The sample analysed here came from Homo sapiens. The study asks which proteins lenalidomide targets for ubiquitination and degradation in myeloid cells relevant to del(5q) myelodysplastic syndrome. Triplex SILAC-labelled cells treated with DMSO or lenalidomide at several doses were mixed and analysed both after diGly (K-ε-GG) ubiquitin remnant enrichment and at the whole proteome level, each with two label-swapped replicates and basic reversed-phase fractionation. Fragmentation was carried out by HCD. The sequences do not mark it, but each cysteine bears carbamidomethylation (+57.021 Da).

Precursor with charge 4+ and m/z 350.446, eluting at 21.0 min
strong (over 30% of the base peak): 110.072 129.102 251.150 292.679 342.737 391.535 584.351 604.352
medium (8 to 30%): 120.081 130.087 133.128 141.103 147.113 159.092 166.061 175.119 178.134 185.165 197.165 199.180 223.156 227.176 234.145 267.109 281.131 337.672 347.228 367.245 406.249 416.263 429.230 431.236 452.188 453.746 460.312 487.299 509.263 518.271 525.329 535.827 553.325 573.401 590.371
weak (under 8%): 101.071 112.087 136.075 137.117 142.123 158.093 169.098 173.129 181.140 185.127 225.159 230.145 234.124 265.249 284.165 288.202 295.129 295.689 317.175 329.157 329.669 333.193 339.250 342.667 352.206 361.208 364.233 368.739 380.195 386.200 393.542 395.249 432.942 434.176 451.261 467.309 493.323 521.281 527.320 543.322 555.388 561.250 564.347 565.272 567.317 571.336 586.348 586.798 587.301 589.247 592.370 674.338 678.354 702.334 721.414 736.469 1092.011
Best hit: LLHEGQHPAQLR
Posterior probability: 99%
PTMs: none | Formula: C61H99N21O17 | Theoretical neutral mass: 1397.7528 Da | Intensity explained: 41% | Bond coverage: 10 of 11 | Precursor neutral mass: 1397.755 Da
Fragment assignments: 175.119 is y1, 288.202 is y2, 416.263 is y3, 487.299 is y4, 584.351 is y5, 292.679 is y5++, 721.414 is y6, 361.208 is y6++, 453.746 is y8++, 518.271 is y9++, 586.798 is y10++, 391.535 is y10+++, 429.230 is y11+++, 227.176 is b2, 364.233 is b3, 678.354 is b6, 158.093 is y1-NH3, 567.317 is y5-NH3, 284.165 is y5-NH3++, 509.263 is y9-H2O++, 199.180 is a2, 380.195 is int. LHE, 452.188 is int. HEGQ, 101.071 is Q immonium, 110.072 is H immonium, 112.087 is R-NH3 immonium